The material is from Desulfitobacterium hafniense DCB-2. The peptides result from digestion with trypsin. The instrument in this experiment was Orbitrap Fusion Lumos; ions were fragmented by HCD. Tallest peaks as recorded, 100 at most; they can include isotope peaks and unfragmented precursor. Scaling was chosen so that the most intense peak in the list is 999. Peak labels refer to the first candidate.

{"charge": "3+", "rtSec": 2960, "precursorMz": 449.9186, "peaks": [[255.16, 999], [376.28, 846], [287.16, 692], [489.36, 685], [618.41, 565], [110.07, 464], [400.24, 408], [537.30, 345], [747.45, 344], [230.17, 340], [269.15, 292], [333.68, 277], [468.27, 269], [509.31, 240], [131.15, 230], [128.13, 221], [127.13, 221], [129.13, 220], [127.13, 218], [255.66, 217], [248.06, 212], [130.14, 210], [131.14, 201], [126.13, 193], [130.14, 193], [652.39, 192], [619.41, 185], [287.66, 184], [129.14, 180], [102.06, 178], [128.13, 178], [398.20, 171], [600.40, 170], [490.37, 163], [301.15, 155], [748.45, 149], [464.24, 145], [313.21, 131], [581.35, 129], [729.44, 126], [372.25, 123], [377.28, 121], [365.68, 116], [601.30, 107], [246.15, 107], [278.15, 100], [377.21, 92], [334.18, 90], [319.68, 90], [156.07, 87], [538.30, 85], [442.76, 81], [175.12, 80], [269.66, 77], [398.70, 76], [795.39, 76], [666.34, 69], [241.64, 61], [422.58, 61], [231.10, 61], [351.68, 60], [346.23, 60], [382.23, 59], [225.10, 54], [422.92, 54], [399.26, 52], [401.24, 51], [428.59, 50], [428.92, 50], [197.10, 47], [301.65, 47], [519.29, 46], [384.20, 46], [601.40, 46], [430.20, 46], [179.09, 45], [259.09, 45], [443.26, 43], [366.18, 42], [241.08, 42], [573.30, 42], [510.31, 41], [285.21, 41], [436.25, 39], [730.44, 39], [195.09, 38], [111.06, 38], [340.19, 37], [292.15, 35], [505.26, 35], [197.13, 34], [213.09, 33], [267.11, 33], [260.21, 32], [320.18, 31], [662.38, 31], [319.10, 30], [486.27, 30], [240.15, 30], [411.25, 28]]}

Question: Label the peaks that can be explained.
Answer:
y1 +K[TMT6plex]	376.28
y2 +L	489.36
y3 +E	618.41
y4 +E	747.45
y5²⁺ +H	442.76
y6²⁺ +S	486.27
b1 +[TMT6plex]-M[Oxidation]	377.21
b2 +S	464.24
b3 +H	601.30
b3²⁺	301.15
b4²⁺ +E	365.68
b5²⁺ +E	430.20
y3-H2O	600.40
y4-H2O	729.44
b2-CH4SO	400.24
b3-CH4SO	537.30
b3-H2O²⁺	292.15
b4-CH4SO	666.34
b5-CH4SO	795.39
a2	436.25
a3	573.30
precursor-CH4SO³⁺	428.59
imm. E	102.06
imm. H	110.07
tag ion	230.17
tag reporter	126.13
tag reporter	127.13
tag reporter	127.13
tag reporter	128.13
tag reporter	128.13
tag reporter	129.13
tag reporter	129.14
tag reporter	130.14
tag reporter	130.14
tag reporter	131.14
tag reporter	131.15
b3²⁺ isotope	301.65
b4²⁺ isotope	366.18
y1 isotope	377.28
b2-CH4SO isotope	401.24
precursor-CH4SO³⁺ isotope	428.92
y5²⁺ isotope	443.26
y2 isotope	490.37
b3-CH4SO isotope	538.30
y3-H2O isotope	601.40
y3 isotope	619.41
y4-H2O isotope	730.44
y4 isotope	748.45

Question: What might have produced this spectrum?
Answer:
* [TMT6plex]-M[Oxidation]SHEELK[TMT6plex]: confident

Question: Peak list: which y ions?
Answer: y1, y2, y3, y4, y5 and y6.

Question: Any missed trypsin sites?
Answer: There are none.

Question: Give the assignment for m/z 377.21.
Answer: The signal at m/z 377.21 corresponds to b1, namely the first residue (M), charge 1+.